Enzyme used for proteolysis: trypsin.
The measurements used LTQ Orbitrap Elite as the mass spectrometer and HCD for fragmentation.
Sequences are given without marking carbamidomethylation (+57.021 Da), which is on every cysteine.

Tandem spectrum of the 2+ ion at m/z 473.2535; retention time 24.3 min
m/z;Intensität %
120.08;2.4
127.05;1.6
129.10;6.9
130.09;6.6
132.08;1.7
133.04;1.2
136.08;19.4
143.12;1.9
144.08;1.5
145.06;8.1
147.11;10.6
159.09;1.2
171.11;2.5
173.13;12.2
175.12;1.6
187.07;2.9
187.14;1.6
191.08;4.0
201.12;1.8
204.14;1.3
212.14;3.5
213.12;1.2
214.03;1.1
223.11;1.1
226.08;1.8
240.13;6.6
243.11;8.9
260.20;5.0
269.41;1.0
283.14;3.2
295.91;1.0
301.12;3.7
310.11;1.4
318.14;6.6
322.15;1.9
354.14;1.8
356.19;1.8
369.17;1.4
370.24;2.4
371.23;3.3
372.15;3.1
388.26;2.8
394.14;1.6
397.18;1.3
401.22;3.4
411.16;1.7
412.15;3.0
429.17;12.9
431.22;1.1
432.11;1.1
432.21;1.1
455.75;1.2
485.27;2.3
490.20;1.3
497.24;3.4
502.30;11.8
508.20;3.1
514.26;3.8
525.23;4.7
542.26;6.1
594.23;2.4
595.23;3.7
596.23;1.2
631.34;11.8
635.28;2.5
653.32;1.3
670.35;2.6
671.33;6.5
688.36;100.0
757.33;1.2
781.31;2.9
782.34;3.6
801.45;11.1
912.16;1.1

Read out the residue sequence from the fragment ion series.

The precursor is at m/z 473.2535, its charge is 2+, and its neutral mass is 944.492 Da.

y fragments, read from the C-terminus, starting with one water and one proton (19.018):
y1 147.11: +128.09 = K
y2 260.20: +113.09 = L/I
y3 388.26: +128.06 = Q
y4 502.30: +114.04 = N
y5 631.34: +129.04 = E
y6 688.36: +57.02 = G
y7 801.45: +113.09 = L/I
MH+ minus the last y ion: 144.05 = possibly G + S

Combined: [144.05 Da]LGENQLK. These steps give only the mass of each gap. Mass does not tell L from I, so L stands for either.

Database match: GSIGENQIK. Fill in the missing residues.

144.05 = GS (calculated 144.053)
The whole peptide comes to 944.493 Da, against 944.492 measured.

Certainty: 99%
Peak labels: b2-H2O at 127.05, y1-H2O at 129.10, y1-NH3 at 130.09, internal-IG-CO at 143.12, b2 at 145.06, y1 at 147.11, internal-IG at 171.11, internal-SI-CO at 173.13, internal-GE at 187.07, internal-SI at 201.12, b3-H2O at 240.13, internal-NQ at 243.11, y2 at 260.20, internal-ENQ-H2O at 354.14, internal-NQI at 356.19, y3-H2O at 370.24, y3-NH3 at 371.23, internal-ENQ at 372.15, y3 at 388.26, y7++ at 401.22, internal-GENQ at 429.17, y4-NH3 at 485.27, y4 at 502.30, y5 at 631.34, y6-H2O at 670.35, y6-NH3 at 671.33, y6 at 688.36, y7 at 801.45